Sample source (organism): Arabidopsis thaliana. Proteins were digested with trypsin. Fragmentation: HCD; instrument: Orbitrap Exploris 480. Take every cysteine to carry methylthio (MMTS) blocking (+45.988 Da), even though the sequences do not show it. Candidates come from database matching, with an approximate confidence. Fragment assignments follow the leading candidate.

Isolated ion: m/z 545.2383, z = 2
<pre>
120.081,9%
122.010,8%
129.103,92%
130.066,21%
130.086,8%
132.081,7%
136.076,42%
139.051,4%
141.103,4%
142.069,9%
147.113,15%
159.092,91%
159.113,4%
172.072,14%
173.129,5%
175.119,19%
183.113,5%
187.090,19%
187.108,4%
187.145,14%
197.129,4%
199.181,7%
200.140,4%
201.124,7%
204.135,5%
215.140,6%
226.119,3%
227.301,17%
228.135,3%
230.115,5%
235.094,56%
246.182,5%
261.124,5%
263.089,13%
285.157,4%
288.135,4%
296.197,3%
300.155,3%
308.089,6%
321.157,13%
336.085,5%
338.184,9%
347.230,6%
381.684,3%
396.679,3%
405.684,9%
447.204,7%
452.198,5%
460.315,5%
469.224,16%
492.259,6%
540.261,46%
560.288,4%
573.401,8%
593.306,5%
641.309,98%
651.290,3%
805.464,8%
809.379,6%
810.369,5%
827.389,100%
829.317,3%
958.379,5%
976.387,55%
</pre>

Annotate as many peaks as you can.
175.12 [y1 +R]; 338.18 [y2 +Y]; 469.22 [y3 +M]; 540.26 [y4 +A]; 641.31 [y5 +T]; 321.16 [y5^2]; 827.39 [y6 +W]; 976.39 [y7 +C]; 263.09 [b2 +LC]; 452.20 [y3-NH3]; 809.38 [y6-H2O]; 810.37 [y6-NH3]; 405.68 [y6-NH3^2]; 958.38 [y7-H2O]; 235.09 [a2]; 288.14 [internal-WT]; 308.09 [internal-CW-CO]; 336.09 [internal-CW]; 136.08 [imm Y]; 159.09 [imm W]

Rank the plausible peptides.
LCWTAMYR, probability 99%

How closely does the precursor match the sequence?
We calculate m/z 545.2376, so the error is +1.4 ppm.

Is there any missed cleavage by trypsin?
No missed cleavages.

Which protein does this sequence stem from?
Large ribosomal subunit protein eL24z (RPL24A, Q42347), residues 51 to 58 (not unique: other genes encoding it, 1).